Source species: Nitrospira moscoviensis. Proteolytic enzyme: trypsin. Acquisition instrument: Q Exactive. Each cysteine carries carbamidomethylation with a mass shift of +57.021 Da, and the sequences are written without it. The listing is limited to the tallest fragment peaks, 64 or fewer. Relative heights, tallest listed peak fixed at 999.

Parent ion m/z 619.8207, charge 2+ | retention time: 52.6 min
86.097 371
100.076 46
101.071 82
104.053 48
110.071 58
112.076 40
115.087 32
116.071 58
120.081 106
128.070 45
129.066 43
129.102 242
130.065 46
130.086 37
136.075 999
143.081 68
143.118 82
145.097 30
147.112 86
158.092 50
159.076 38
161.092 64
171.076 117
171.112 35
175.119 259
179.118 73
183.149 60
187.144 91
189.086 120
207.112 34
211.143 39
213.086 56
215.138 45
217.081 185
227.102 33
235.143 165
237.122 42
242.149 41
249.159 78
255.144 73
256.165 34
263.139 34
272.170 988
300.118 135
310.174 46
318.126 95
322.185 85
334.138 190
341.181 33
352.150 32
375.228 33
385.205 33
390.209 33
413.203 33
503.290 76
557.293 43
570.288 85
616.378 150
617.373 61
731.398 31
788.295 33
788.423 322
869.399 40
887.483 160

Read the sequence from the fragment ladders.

The 2+ precursor ion, m/z 619.8207, has neutral mass 1237.627 Da.

The y-ion series, read from the C-terminus, with a start of 19.018 (water plus a proton):
y1 175.119: +156.101 = R
y3 390.209: +215.090 = maybe N + T, or Q + S; order not shown
y4 503.290: +113.081 = L/I
y5 616.378: +113.088 = L/I
y6 731.398: +115.020 = D
y7 788.423: +57.025 = G
y8 887.483: +99.060 = V
From the end of the y ladder to the whole peptide (MH+): 351.15 = a gap, not read here

Series: b; read from: N-terminus; start: a proton (1.007):
b2 189.086: +188.079 = maybe G + M, or S + T; order not shown
b3 352.150: +163.064 = Y

Partial sequence: (188.079 Da)YVGDLL(215.090 Da)R. Each L may be isoleucine.

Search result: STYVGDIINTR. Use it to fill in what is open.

Gap 188.079 -> ST (188.080)
Gap 215.090 -> NT (215.091)
Calculated mass 1237.630 Da; observed 1237.627 Da.

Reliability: secure, 99%
Matched peaks: 86.097 imm(L/I), 136.075 imm(Y), 158.092 y1-NH3, 161.092 a2, 171.076 b2-H2O, 175.119 y1, 189.086 b2, 235.143 int. YV-CO, 263.139 int. YV, 334.138 b3-H2O, 352.150 b3, 385.205 int. VGDI, 390.209 y3, 503.290 y4, 616.378 y5, 731.398 y6, 788.423 y7, 887.483 y8